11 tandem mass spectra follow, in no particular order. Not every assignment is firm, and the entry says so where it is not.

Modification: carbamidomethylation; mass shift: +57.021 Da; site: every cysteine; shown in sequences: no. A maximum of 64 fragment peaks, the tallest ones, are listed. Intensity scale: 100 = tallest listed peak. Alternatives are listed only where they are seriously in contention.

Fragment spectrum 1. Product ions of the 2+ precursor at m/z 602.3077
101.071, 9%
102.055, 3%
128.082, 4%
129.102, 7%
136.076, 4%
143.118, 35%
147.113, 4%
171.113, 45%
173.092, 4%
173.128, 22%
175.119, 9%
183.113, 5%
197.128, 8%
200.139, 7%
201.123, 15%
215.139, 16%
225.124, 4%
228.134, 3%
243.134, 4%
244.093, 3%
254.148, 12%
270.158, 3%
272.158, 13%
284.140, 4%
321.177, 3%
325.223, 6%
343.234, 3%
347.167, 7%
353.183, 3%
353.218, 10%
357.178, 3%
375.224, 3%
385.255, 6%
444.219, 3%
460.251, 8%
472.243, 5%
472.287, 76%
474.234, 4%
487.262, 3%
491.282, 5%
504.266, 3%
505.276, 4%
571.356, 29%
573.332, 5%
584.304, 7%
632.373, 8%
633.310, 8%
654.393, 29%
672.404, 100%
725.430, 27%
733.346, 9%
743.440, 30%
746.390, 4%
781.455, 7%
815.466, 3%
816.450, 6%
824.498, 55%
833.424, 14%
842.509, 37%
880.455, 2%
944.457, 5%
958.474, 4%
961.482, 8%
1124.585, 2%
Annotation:
y1 147.113
y3 375.224
y4 504.266
y5 633.310
y6 746.390
y7 833.424
y8 961.482
b2 243.134
y1-H2O 129.102
y8-NH3 944.457
y8-H2O^2+ 472.243
b2-H2O 225.124
b3-H2O 353.183
a1 102.055
a2 215.139
immonium Q 101.071
Leading candidate: EIQSIEEVEK, high
Elemental formula: C51H86N12O21 | Theoretical neutral mass: 1202.6030 Da

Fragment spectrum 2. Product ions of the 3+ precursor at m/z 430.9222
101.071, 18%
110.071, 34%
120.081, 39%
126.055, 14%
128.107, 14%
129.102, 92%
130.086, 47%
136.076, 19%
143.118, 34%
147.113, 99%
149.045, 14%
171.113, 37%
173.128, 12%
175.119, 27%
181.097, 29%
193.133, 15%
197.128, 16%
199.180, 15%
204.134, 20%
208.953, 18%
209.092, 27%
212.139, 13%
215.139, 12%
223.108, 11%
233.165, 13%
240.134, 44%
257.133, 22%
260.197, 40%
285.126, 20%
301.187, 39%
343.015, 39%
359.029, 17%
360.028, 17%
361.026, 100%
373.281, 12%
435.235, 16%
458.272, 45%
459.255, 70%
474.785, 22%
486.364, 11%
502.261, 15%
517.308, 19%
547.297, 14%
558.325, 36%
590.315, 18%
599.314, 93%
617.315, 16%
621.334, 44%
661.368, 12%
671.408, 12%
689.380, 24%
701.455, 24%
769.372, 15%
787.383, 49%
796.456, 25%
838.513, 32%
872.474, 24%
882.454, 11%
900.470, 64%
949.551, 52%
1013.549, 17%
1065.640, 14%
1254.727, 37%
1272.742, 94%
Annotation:
y1 147.113
y2 260.197
y3 373.281
y4 486.364
y6 701.455
y7 838.513
y9 1065.640
y1-H2O 129.102
y1-NH3 130.086
y8-NH3 949.551
y8-H2O^2+ 474.785
b2-NH3 209.092
b4-H2O 435.235
b7-H2O 787.383
b8-H2O 900.470
b9-H2O 1013.549
a1 101.071
immonium H 110.071
Leading candidate: QPVQHSQILLK, very high
Elemental formula: C58H99N17O16 | Theoretical neutral mass: 1289.7456 Da

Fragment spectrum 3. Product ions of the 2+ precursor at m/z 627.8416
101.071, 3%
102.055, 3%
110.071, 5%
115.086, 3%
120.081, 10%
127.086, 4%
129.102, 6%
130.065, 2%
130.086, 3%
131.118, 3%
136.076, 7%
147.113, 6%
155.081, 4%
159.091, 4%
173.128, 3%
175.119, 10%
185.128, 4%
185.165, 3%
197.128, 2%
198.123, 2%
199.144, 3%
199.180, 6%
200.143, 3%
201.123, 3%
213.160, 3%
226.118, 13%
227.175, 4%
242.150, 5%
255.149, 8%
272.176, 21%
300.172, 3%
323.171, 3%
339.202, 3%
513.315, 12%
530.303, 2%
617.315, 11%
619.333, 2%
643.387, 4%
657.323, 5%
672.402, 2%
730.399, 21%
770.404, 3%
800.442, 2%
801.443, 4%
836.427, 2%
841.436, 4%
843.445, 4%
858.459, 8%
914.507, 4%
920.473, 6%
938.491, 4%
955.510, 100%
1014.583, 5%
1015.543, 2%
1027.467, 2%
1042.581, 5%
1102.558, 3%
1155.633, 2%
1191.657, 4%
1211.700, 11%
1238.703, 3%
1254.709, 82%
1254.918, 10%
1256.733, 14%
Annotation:
y1 175.119
y5 617.315
y6 730.399
y7 858.459
y8 955.510
b2 300.172
y7-NH3 841.436
y8-NH3 938.491
a2 272.176
p-NH3^2+ 619.333
internal-LS-CO 173.128
internal-PQ-CO 198.123
internal-LS 201.123
internal-PQ 226.118
internal-QL 242.150
internal-LPQ 339.202
immonium Q 101.071
immonium H 110.071
immonium F 120.081
immonium W 159.091
Leading candidate: WLPQLSAFHR, very high
Elemental formula: C60H87N17O13 | Theoretical neutral mass: 1253.6669 Da

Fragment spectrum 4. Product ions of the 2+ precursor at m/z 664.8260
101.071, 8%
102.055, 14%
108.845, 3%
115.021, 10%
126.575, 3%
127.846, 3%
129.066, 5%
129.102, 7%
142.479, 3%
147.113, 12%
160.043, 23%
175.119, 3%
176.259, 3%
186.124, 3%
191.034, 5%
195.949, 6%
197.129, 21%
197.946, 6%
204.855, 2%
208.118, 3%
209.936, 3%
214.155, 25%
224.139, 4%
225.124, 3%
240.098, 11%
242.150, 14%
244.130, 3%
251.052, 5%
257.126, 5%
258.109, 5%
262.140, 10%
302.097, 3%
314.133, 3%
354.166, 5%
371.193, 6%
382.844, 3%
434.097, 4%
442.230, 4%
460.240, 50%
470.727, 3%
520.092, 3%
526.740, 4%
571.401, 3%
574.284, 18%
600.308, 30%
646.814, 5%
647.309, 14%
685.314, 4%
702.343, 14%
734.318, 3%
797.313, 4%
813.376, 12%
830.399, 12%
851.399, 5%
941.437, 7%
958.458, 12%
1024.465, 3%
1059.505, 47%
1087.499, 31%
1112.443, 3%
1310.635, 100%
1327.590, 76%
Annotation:
y1 147.113
y2 262.140
y4 460.240
y5 574.284
y6 702.343
y7 830.399
y8 958.458
y9 1087.499
b2 242.150
b3 371.193
y1-H2O 129.102
y2-H2O 244.130
y4-H2O 442.230
y6-NH3 685.314
y7-NH3 813.376
y8-NH3 941.437
y8-H2O^2+ 470.727
b2-H2O 224.139
b2-NH3 225.124
b3-NH3 354.166
b7-H2O 851.399
a1 101.071
a2 214.155
internal-PTD 314.133
immonium E 102.055
Leading candidate: QLEQQQNPTDK, very high
Elemental formula: C54H89N17O22 | Theoretical neutral mass: 1327.6368 Da

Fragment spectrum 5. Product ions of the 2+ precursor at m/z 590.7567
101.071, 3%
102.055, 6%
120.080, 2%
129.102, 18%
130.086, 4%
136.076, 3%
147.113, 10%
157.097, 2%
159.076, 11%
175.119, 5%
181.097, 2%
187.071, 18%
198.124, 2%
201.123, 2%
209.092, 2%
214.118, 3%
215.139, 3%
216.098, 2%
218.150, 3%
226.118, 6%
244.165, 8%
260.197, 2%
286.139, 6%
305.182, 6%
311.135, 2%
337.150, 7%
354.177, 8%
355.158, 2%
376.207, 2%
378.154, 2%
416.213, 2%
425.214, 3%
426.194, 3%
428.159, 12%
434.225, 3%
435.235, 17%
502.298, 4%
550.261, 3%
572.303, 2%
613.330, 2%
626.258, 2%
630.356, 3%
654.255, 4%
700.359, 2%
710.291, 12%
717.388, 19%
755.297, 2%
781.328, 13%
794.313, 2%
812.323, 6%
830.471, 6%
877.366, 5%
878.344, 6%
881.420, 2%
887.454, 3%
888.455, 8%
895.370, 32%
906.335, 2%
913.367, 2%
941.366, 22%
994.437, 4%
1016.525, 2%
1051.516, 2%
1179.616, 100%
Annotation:
y1 175.119
y3 435.235
y4 550.261
y5 710.291
y6 781.328
y7 895.370
y8 994.437
b2 187.071
b3 286.139
y7-H2O 877.366
y7-NH3 878.344
a2 159.076
immonium Y 136.076
Leading candidate: DAVNACDPYR, very high
Elemental formula: C48H73N15O18S | Theoretical neutral mass: 1179.4979 Da

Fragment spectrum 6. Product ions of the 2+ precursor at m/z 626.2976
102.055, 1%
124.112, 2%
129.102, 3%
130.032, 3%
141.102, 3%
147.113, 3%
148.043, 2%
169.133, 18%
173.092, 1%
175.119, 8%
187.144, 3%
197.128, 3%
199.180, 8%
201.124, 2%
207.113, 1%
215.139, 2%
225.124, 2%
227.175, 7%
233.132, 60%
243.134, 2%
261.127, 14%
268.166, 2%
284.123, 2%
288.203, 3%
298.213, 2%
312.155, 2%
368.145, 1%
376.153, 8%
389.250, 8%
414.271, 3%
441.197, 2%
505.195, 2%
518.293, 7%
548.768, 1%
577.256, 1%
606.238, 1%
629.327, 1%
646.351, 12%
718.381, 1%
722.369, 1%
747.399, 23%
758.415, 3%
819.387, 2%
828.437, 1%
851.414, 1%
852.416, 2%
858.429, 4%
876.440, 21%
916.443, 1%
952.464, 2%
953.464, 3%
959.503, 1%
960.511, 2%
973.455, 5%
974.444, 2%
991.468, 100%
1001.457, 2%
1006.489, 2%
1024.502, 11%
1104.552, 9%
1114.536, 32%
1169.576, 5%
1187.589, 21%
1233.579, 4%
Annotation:
y1 175.119
y2 288.203
y3 389.250
y4 518.293
y5 646.351
y6 747.399
y7 876.440
y8 991.468
y9 1104.552
b2 261.127
b3 376.153
b4 505.195
b5 606.238
y5-NH3 629.327
y7-H2O 858.429
y8-H2O 973.455
y8-NH3 974.444
b2-CH4SO 197.128
b3-CH4SO 312.155
b4-CH4SO 441.197
a2 233.132
internal-TL-CO 187.144
internal-TL 215.139
immonium E 102.055
Leading candidate: M(+15.99)IDETQETLR, very high
Elemental formula: C50H86N14O21S | Theoretical neutral mass: 1250.5813 Da

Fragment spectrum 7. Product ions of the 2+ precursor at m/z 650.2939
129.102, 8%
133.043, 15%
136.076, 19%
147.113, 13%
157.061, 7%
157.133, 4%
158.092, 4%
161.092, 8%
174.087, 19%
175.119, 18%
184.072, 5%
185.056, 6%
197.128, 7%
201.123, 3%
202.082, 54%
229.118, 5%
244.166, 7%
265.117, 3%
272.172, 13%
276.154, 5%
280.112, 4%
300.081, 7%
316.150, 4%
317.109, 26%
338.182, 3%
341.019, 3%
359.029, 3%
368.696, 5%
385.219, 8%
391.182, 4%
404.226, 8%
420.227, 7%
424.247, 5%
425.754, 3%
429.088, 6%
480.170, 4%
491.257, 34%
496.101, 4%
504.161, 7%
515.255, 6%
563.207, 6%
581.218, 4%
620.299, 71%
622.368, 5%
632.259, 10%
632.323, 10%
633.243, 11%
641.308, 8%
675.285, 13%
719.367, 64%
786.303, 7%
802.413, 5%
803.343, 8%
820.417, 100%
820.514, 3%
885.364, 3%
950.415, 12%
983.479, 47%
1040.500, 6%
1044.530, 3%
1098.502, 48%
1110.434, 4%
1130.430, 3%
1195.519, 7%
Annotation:
y1 175.119
y4 404.226
y5 491.257
y6 620.299
y7 719.367
y8 820.417
y9 983.479
y10 1098.502
b2 202.082
b3 317.109
b4 480.170
b5 581.218
y1-NH3 158.092
b2-H2O 184.072
b2-NH3 185.056
b3-NH3 300.081
b5-H2O 563.207
a2 174.087
internal-TV 201.123
internal-VE 229.118
internal-YT 265.117
internal-VES 316.150
immonium Y 136.076
Leading candidate: NSDYTVESGATR, very high
Elemental formula: C52H82N16O23 | Theoretical neutral mass: 1298.5739 Da

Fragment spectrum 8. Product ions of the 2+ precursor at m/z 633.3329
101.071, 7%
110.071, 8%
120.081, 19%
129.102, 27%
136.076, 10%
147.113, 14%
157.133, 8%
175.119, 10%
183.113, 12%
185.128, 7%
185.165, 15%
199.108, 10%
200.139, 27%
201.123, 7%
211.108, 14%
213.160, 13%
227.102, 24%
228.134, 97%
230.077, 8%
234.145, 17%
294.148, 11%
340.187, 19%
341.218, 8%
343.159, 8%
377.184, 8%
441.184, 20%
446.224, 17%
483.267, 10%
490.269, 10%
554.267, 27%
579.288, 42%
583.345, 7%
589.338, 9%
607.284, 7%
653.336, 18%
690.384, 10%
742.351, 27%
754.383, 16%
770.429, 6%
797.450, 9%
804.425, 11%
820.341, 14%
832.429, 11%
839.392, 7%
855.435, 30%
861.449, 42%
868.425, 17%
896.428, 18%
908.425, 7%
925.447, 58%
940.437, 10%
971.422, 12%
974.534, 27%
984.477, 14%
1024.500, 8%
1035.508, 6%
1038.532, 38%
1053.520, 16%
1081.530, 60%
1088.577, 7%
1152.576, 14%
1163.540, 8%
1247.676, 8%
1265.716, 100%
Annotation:
y1 147.113
y2 294.148
y3 441.184
y4 554.267
y5 653.336
y6 754.383
y7 868.425
y8 925.447
y9 1038.532
y10 1152.576
b2 228.134
b3 341.218
y1-H2O 129.102
y3-CH4SO 377.184
y4-CH4SO 490.269
y5-CH4SO 589.338
y6-CH4SO 690.384
y7-CH4SO 804.425
y8-CH4SO 861.449
y8-NH3 908.425
y9-CH4SO 974.534
y10-CH4SO 1088.577
b2-NH3 211.108
a2 200.139
Leading candidate: INLGNTVLM(+15.99)M(+15.99)K, very high
Elemental formula: C53H96N14O17S2 | Theoretical neutral mass: 1264.6519 Da

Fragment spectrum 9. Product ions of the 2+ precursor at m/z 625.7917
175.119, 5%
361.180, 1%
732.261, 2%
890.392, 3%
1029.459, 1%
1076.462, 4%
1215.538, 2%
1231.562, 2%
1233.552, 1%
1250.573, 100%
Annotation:
y1 175.119
y3 361.180
b8 890.392
b10 1076.462
y9-NH3 1029.459
p 1250.573
Leading candidate: GFREEAAEADR, low

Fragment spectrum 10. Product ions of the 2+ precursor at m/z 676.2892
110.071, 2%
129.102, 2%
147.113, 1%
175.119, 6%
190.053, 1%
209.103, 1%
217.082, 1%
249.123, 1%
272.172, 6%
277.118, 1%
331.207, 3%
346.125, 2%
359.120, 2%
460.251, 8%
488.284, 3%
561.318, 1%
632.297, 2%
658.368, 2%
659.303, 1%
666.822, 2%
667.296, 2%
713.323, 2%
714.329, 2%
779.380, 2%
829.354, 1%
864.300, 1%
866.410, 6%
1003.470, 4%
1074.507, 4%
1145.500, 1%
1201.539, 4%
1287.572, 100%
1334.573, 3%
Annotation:
y1 175.119
y4 488.284
b1 190.053
b6 864.300
y9-NH3 1145.500
p-H2O^2+ 667.296
Leading candidate: (+42.01)-M(+15.99)ECNRDEALR, high
Elemental formula: C51H86N18O21S2 | Theoretical neutral mass: 1350.5656 Da

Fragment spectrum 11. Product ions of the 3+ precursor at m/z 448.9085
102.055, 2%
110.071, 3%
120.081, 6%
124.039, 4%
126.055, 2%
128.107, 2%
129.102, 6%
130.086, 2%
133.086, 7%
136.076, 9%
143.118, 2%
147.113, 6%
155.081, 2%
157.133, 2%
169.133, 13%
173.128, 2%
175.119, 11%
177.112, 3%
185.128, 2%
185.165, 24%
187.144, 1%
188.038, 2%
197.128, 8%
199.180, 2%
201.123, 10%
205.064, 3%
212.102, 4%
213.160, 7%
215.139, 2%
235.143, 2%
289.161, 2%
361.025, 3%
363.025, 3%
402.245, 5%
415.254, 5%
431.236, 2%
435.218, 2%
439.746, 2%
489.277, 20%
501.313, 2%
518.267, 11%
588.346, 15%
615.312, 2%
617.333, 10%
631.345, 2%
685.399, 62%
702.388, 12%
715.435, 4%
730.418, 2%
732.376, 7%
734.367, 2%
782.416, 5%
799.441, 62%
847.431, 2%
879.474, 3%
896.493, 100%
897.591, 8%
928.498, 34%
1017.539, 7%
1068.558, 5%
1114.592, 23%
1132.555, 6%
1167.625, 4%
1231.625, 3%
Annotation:
y1 175.119
y6 732.376
y8 928.498
y10 1132.555
y11 1231.625
b2 213.160
y10-CH4SO 1068.558
y11-CH4SO 1167.625
a2 185.165
immonium H 110.071
immonium Y 136.076
Leading candidate: IVGM(+15.99)PVGHLYSR, high
Elemental formula: C60H97N17O16S | Theoretical neutral mass: 1343.7020 Da

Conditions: Material from Nicotiana benthamiana was analysed. Protease for the digest: trypsin. Processing: isotope clusters collapsed and converted to charge 1; other peaks left as measured.